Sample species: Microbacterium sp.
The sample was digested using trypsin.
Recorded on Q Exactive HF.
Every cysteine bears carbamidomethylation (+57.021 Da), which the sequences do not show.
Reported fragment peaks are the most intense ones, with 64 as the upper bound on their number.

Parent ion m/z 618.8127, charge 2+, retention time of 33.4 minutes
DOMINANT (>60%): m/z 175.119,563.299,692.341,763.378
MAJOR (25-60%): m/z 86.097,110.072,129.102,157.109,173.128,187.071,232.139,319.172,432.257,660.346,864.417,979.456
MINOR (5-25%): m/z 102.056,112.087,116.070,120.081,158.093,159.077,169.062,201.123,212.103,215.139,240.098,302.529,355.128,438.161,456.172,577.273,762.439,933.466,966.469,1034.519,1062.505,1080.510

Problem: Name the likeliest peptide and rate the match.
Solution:
  RNFIELCER (0.99)

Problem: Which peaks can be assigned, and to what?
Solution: 86.097 is L/I immonium; 102.056 is E immonium; 112.087 is R-NH3 immonium; 120.081 is F immonium; 157.109 is y1-H2O; 158.093 is y1-NH3; 175.119 is y1; 577.273 is y4; 660.346 is b5; 933.466 is b7; 966.469 is y7; 1062.505 is b8; 1080.510 is y8

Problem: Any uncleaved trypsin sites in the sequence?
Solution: 1, namely after R1.

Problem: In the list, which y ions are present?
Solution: y1, y4, y7 and y8.

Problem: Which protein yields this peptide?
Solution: Valine--tRNA ligase (valS, A0AAD3X5E4, Microbacterium maritypicum), residues 146 to 154.

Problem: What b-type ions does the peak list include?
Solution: b5, b7 and b8.